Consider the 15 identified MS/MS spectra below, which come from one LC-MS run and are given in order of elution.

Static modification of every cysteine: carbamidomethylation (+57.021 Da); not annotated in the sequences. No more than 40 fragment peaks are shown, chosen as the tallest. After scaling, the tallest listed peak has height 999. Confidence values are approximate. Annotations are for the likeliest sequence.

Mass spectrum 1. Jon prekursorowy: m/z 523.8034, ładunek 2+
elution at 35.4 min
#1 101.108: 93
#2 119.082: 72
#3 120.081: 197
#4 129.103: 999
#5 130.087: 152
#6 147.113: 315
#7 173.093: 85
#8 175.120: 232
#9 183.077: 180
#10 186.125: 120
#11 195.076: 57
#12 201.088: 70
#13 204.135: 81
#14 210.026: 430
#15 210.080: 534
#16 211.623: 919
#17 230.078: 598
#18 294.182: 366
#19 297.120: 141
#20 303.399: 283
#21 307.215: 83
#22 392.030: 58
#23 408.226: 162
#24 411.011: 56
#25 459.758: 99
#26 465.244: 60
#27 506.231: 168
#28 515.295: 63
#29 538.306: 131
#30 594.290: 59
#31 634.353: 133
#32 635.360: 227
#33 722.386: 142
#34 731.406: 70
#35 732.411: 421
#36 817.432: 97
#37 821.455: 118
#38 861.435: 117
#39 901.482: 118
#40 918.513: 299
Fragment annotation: y1+ at 147.11; y2+ at 204.14; y4+ at 465.24; y5+ at 594.29; y6+ at 722.39; y7+ at 821.46; y8+ at 918.51; y8++ at 459.76; y1-H2O+ at 129.10; y1-NH3+ at 130.09; y2-H2O+ at 186.13; y8-NH3+ at 901.48; b3-H2O+ at 307.22; a1+ at 101.11; precursor-NH3++ at 515.30; Imm-F at 120.08
Hits:
  KPVKEFNGK - very high, 99%
Precursor neutral mass: 1045.592 Da

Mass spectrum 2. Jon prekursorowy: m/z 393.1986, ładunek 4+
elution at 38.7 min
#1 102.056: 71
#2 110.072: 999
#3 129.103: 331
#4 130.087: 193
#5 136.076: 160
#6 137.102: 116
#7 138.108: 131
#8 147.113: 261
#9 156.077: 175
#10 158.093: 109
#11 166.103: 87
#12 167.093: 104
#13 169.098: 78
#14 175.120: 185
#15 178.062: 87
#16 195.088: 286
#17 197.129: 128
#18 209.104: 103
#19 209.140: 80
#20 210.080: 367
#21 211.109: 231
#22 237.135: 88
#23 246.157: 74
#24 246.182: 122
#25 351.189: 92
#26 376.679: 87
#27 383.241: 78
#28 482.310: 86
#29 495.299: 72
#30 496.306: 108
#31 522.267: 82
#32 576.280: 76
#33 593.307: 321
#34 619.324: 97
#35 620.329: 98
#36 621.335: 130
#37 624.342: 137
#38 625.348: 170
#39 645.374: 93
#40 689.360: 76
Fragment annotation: y1+ at 147.11; y2+ at 246.18; y3+ at 383.24; y4+ at 482.31; y5+ at 645.37; y1-H2O+ at 129.10; y1-NH3+ at 130.09; Imm-H at 110.07; Imm-Y at 136.08
Hits:
  VNAHGHGDHYVHVK - high, 90%
Precursor neutral mass: 1568.765 Da

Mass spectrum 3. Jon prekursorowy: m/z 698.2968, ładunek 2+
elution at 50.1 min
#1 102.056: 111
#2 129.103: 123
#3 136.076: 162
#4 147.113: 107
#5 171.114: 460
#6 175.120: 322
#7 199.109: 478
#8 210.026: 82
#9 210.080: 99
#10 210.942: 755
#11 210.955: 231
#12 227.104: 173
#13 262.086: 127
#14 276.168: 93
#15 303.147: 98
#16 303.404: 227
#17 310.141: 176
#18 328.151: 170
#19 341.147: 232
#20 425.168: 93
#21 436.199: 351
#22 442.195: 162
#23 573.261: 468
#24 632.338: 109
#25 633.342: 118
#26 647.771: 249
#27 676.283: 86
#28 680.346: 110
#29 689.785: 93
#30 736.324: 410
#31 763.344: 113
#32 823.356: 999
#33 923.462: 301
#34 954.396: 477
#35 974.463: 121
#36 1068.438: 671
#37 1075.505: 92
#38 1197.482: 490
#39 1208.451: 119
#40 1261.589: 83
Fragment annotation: y1+ at 175.12; y2+ at 276.17; y3+ at 436.20; y4+ at 573.26; y5+ at 736.32; y6+ at 823.36; y7+ at 954.40; y8+ at 1068.44; y9+ at 1197.48; y10++ at 647.77; b2+ at 199.11; b3+ at 328.15; b4+ at 442.20; b3-H2O+ at 310.14; b4-NH3+ at 425.17; a2+ at 171.11; precursor-NH3++ at 689.79; int. PE at 227.10; int. CT at 262.09; int. PEN at 341.15; Imm-E at 102.06; Imm-Y at 136.08
Hits:
  TPENMSYHCTR - very high, 99%
Precursor neutral mass: 1394.579 Da

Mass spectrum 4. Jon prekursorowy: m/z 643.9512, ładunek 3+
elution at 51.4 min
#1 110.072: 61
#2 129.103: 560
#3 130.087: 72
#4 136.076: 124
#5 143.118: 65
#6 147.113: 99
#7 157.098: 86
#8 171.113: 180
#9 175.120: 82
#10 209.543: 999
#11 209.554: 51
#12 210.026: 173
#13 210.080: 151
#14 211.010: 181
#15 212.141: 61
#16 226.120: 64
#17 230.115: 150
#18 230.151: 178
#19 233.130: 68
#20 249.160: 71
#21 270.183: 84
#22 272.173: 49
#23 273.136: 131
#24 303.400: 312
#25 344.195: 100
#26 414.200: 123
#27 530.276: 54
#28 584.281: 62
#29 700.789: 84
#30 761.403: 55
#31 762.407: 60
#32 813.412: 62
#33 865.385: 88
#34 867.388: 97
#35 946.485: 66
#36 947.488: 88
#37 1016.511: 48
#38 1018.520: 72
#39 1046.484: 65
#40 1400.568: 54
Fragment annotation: y1+ at 147.11; y5+ at 584.28; y12+ at 1400.57; y12++ at 700.79; b2+ at 230.15; b3+ at 344.20; b4+ at 530.28; y1-H2O+ at 129.10; y1-NH3+ at 130.09; b2-H2O+ at 212.14; Imm-H at 110.07; Imm-Y at 136.08
Hits:
  TKNWPYCDGSHGEHNK - high, 90%
Source protein: CDGSH iron-sulfur domain protein (Cisd, Q9VAM6)
Organism: Drosophila melanogaster
Precursor neutral mass: 1928.832 Da

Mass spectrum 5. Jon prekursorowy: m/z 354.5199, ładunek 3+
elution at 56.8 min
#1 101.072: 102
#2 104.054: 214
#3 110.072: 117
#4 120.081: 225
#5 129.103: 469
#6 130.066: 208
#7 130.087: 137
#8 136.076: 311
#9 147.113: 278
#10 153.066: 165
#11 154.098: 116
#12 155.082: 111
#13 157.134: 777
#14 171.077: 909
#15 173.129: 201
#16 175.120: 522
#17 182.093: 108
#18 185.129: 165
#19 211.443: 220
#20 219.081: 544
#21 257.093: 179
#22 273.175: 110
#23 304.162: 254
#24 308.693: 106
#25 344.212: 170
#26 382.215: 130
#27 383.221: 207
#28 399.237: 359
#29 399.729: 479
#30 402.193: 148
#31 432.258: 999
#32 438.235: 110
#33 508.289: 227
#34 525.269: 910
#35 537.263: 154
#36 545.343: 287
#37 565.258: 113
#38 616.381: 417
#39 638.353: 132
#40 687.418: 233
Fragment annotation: y1+ at 175.12; y2+ at 304.16; y3+ at 432.26; y4+ at 545.34; y4++ at 273.18; y5+ at 616.38; y5++ at 308.69; y6+ at 687.42; y6++ at 344.21; y7-H2O++ at 399.24; y7-NH3++ at 399.73; a2+ at 219.08; int. AI-CO at 157.13; int. AI at 185.13; Imm-Q at 101.07; Imm-M at 104.05
Hits:
  DMQAAIKER - very high, 99%
Source protein: Phosphoenolpyruvate carboxykinase [GTP] (Pepck2, Q7JXB5)
Organism: Drosophila melanogaster
Precursor neutral mass: 1060.538 Da

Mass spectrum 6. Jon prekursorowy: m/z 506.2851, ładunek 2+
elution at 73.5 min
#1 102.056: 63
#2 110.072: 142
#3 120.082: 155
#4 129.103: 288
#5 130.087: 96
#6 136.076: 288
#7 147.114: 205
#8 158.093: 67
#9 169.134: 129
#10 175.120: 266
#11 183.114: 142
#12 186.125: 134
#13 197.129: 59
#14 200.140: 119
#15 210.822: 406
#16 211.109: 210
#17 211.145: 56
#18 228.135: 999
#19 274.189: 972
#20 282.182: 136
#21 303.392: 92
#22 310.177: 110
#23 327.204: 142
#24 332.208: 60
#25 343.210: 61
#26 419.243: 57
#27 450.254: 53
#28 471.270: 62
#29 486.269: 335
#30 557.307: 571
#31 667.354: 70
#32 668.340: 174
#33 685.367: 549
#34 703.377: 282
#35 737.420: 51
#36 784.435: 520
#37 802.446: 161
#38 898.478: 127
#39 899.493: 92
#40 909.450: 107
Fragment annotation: y1+ at 175.12; y2+ at 274.19; y4+ at 486.27; y5+ at 557.31; y6+ at 685.37; y7+ at 784.44; y8+ at 898.48; b2+ at 228.14; b3+ at 327.20; y1-NH3+ at 158.09; y6-H2O+ at 667.35; y6-NH3+ at 668.34; b2-NH3+ at 211.11; b3-NH3+ at 310.18; a2+ at 200.14
Hits:
  LNVQAPDVR - very high, 99%
Source protein: Cysteine--tRNA ligase (CysRS-m, Q7K3P0)
Organism: Drosophila melanogaster
Precursor neutral mass: 1010.556 Da

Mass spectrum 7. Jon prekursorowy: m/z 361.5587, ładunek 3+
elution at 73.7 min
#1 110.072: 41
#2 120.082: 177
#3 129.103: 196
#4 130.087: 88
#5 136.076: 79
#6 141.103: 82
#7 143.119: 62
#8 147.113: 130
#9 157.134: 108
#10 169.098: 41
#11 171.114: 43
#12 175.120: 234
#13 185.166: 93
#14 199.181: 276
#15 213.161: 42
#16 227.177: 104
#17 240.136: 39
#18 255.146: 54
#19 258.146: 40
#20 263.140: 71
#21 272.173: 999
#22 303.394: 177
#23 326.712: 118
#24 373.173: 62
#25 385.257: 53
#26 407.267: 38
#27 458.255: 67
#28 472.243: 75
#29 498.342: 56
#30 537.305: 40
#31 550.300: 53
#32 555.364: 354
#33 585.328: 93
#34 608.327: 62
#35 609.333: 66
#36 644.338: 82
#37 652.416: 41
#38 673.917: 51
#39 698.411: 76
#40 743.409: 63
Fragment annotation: y1+ at 175.12; y2+ at 272.17; y5+ at 644.34; y6+ at 743.41; b2+ at 227.18; y2-NH3+ at 255.15; a2+ at 199.18; int. LV-CO at 185.17; int. LV at 213.16; int. EK-H2O at 240.14; int. EK at 258.15; int. EKD at 373.17; int. VEKD at 472.24
Hits:
  LLLVEKDPR - very high, 99%
Source protein: Dimethyladenosine transferase 1, mitochondrial (mtTFB1, Q9VTM5)
Organism: Drosophila melanogaster
Precursor neutral mass: 1081.654 Da

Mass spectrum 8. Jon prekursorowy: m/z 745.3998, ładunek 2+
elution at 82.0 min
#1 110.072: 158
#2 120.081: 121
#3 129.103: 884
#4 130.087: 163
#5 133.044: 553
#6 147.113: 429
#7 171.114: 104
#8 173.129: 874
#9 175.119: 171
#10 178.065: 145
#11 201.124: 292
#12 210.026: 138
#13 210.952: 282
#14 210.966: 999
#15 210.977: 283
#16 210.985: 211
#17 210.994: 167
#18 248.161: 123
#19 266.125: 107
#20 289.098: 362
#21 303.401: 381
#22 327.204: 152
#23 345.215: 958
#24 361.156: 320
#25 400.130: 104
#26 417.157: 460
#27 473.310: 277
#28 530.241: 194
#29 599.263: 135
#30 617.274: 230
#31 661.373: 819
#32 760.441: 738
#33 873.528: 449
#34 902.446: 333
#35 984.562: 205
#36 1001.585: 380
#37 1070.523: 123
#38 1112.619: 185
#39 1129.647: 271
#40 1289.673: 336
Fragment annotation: y1+ at 147.11; y2+ at 248.16; y3+ at 345.22; y4+ at 473.31; y6+ at 661.37; y7+ at 760.44; y8+ at 873.53; y9+ at 1001.59; y10+ at 1129.65; y11+ at 1289.67; b2+ at 201.12; b3+ at 361.16; b5+ at 617.27; y1-H2O+ at 129.10; y1-NH3+ at 130.09; y3-H2O+ at 327.20; y9-NH3+ at 984.56; y10-NH3+ at 1112.62; b5-H2O+ at 599.26; a2+ at 173.13; int. CQ at 289.10; int. CQQ at 417.16; int. ICQQ at 530.24; Imm-C(cam) at 133.04
Hits:
  SICQQIVGMKPTK - very high, 99%
Source protein: Elongation factor Ts, mitochondrial (mEFTs, Q9VJC7)
Organism: Drosophila melanogaster
Precursor neutral mass: 1488.785 Da

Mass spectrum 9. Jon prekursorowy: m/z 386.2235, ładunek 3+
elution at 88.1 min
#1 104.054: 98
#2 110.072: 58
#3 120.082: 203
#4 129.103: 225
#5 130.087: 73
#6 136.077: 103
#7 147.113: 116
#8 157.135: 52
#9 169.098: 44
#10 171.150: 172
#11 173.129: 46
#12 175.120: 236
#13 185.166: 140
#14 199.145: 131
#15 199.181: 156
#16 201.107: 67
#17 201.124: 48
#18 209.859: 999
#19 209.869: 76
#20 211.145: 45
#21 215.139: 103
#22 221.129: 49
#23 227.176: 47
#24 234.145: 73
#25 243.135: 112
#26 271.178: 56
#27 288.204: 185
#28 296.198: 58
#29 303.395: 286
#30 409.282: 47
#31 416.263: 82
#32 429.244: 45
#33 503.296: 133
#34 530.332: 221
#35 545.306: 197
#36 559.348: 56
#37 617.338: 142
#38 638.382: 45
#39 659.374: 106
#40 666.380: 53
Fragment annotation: y1+ at 175.12; y2+ at 288.20; y3+ at 416.26; y4+ at 503.30; y5+ at 617.34; b2+ at 199.15; b4+ at 409.28; y2-NH3+ at 271.18; a2+ at 171.15; Imm-M at 104.05
Hits:
  VVLPMNSQIR - very high, 99%
Precursor neutral mass: 1155.649 Da

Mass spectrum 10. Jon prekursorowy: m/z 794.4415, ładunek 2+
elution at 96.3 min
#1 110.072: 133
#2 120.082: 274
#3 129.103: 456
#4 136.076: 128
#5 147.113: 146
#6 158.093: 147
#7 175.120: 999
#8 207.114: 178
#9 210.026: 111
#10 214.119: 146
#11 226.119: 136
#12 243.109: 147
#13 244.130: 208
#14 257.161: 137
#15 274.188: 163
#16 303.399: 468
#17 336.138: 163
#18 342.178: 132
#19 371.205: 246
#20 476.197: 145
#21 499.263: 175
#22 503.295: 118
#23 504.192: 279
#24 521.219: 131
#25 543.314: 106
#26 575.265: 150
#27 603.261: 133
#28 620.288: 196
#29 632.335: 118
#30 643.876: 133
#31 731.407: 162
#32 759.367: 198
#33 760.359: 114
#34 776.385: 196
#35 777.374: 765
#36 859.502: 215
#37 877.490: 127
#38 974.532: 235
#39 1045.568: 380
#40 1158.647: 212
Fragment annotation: y1+ at 175.12; y5+ at 503.30; y6+ at 632.34; y7+ at 731.41; y8+ at 859.50; y9+ at 974.53; y10+ at 1045.57; y11+ at 1158.65; y12++ at 643.88; b5+ at 543.31; y1-NH3+ at 158.09
Hits:
  SVDKLADKVEASLGR - very high, 99%
Source protein: RE45833p (Fundc1, Q9VL16)
Organism: Drosophila melanogaster
Precursor neutral mass: 1586.868 Da

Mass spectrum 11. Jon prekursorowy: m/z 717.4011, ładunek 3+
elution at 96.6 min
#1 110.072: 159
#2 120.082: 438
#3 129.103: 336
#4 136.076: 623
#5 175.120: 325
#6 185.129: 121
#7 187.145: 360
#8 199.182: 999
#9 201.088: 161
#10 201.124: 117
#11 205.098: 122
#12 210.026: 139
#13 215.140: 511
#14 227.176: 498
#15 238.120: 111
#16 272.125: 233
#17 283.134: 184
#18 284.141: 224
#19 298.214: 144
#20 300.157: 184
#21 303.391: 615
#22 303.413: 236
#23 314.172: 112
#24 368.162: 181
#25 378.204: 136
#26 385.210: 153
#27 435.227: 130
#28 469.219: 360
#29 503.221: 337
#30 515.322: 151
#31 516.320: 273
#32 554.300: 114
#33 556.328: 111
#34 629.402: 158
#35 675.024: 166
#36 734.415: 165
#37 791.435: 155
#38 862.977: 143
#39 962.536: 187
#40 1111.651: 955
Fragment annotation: y1+ at 175.12; y4+ at 516.32; y5+ at 629.40; y10+ at 1111.65; y10++ at 556.33; y14++ at 734.42; y15++ at 791.44; b2+ at 227.18; b3+ at 298.21; a2+ at 199.18; int. AEA at 272.13; int. PTT at 300.16; int. IAE at 314.17; int. IAEA at 385.21
Hits:
  IIAEAANGPTTPAADKILIDR - high, 90%
Source protein: Glutamate dehydrogenase, mitochondrial (Gdh, P54385)
Organism: Drosophila melanogaster
Precursor neutral mass: 2149.181 Da

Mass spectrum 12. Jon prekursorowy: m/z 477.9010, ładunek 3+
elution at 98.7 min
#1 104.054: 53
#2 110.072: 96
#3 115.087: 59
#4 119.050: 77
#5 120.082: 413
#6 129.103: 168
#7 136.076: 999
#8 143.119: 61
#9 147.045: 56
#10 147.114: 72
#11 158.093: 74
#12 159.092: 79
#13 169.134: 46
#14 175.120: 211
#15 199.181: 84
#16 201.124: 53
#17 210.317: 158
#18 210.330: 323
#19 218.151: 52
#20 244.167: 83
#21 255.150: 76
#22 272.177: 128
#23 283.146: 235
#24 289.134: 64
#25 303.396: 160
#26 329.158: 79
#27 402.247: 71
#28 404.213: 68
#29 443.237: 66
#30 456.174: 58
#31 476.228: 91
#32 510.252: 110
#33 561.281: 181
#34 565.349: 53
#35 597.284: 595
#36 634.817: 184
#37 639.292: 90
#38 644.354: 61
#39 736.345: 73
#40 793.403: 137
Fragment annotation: y1+ at 175.12; y4+ at 510.25; y5+ at 597.28; y7+ at 793.40; y10++ at 561.28; y11++ at 634.82; b5+ at 639.29; b6+ at 736.35; y1-NH3+ at 158.09; y2-NH3+ at 289.13; a2+ at 283.15; int. GRD at 329.16; int. FGRD at 476.23; Imm-M at 104.05; Imm-F at 120.08; Imm-Y at 136.08
Hits:
  YFGRDPVSGFMR - very high, 99%
Source protein: polyribonucleotide nucleotidyltransferase (PNPase, Q5U1D1)
Organism: Drosophila melanogaster
Precursor neutral mass: 1430.681 Da

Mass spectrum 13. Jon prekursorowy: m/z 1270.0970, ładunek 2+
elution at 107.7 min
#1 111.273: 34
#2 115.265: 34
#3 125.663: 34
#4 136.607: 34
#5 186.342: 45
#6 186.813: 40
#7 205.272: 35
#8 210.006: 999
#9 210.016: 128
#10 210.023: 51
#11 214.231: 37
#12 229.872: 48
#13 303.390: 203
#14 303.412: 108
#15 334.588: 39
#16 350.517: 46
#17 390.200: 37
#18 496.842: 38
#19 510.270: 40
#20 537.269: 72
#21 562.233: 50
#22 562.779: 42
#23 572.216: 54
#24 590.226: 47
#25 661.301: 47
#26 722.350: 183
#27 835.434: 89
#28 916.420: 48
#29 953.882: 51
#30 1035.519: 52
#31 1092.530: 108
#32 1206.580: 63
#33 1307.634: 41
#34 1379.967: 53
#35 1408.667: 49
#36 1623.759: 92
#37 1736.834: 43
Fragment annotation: y4+ at 390.20; y5+ at 537.27; y8+ at 722.35; y9+ at 835.43; y11+ at 1035.52; y12+ at 1092.53; y13+ at 1206.58; y14+ at 1307.63; y15+ at 1408.67; y17+ at 1623.76; y18+ at 1736.83; b6+ at 590.23; b9+ at 916.42; b6-H2O+ at 572.22; a6+ at 562.23
Hits:
  GSDCGIVNINTTTNGAEIGGAFGGEK - high, 90%
Source protein: aldehyde dehydrogenase (NAD(+)) (Aldh7A1, Q8SXQ1)
Organism: Drosophila melanogaster
Precursor neutral mass: 2538.179 Da

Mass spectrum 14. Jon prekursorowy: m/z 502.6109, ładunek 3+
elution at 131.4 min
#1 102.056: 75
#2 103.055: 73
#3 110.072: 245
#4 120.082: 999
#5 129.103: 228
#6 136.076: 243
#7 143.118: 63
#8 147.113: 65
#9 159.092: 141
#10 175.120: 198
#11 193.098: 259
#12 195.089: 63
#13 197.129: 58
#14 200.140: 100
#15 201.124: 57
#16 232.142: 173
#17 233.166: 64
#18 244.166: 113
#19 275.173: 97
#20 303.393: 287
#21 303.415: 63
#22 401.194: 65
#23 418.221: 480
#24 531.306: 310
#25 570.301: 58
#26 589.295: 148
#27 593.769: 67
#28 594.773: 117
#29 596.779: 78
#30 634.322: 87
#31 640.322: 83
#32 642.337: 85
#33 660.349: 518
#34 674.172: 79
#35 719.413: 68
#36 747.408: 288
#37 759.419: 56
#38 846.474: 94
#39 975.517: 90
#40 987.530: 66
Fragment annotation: y1+ at 175.12; y2+ at 232.14; y3+ at 418.22; y4+ at 531.31; y5+ at 660.35; y6+ at 759.42; y8+ at 987.53; b6+ at 634.32; b7+ at 747.41; b8+ at 846.47; b9+ at 975.52; y3-NH3+ at 401.19; y5-H2O+ at 642.34; a2+ at 193.10; a7+ at 719.41; Imm-E at 102.06; Imm-Y at 136.08; Imm-W at 159.09
Hits:
  GYGIKDIVEIWGR - very high, 99%
Source protein: GEO11136p1 (Dmel\CG34026, Q2PE22)
Organism: Drosophila melanogaster
Precursor neutral mass: 1504.811 Da

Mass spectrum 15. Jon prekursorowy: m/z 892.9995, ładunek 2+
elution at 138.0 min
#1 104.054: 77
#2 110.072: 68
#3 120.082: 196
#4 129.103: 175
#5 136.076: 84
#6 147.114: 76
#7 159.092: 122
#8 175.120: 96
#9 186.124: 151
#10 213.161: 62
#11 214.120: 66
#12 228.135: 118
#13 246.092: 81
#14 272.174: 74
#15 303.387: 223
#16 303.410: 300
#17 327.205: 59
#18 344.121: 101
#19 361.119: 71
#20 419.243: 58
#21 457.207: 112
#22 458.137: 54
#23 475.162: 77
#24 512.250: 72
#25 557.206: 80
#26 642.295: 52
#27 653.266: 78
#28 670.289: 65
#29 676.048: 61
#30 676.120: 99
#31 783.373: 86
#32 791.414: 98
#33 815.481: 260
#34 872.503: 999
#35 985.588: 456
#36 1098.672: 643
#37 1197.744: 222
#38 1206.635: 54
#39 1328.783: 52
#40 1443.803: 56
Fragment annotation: y1+ at 175.12; y2+ at 272.17; y3+ at 419.24; y7+ at 815.48; y8+ at 872.50; y9+ at 985.59; y10+ at 1098.67; y11+ at 1197.74; y12+ at 1328.78; y13+ at 1443.80; b2+ at 228.14; b4+ at 457.21; b6-NH3+ at 670.29; b7-NH3+ at 783.37; int. VL at 213.16; int. NND at 344.12; int. NDM at 361.12; int. NNDM at 475.16; Imm-M at 104.05; Imm-F at 120.08
Hits:
  LNNDMVLIGPISVFPR - high, 90%
Source protein: NADH dehydrogenase [ubiquinone] 1 alpha subcomplex assembly factor 3 (NdufAF3, Q9W1H9)
Organism: Drosophila melanogaster
Precursor neutral mass: 1783.984 Da

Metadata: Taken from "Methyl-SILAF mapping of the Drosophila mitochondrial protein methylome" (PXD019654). This sample is of Drosophila melanogaster origin. The digest was prepared with trypsin. For these spectra the fragmentation method was HCD.